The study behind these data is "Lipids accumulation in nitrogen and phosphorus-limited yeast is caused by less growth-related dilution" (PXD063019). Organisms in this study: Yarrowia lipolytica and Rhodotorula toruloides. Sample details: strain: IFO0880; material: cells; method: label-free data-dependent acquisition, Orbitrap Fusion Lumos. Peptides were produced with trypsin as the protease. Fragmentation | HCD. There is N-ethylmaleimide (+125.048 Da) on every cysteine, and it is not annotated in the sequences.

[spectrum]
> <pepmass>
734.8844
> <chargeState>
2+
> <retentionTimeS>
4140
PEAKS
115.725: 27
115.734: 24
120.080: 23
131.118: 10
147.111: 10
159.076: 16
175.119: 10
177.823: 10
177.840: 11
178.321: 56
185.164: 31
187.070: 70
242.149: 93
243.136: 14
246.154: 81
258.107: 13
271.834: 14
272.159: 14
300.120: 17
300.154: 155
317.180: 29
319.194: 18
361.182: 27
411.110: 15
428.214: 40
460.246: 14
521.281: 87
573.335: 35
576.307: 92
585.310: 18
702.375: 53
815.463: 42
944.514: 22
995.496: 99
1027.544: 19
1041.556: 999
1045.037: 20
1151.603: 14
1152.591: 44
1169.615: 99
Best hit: DAIQPELELVDAR, confident
Modified residues: none
Theoretical neutral mass: 1467.7569 Da
Precursor error: -1.8 ppm
Fragment matches:
mz,ion
159.076,a2
175.119,y1
187.070,b2
242.149,IQ internal
243.136,EL internal
246.154,y2
272.159,a3
300.154,b3
361.182,y3
428.214,b4
460.246,y4
521.281,y9++
573.335,y5
576.307,y10-H2O++
585.310,y10++
702.375,y6
815.463,y7
944.514,y8
1041.556,y9
1151.603,y10-H2O
1152.591,y10-NH3
1169.615,y10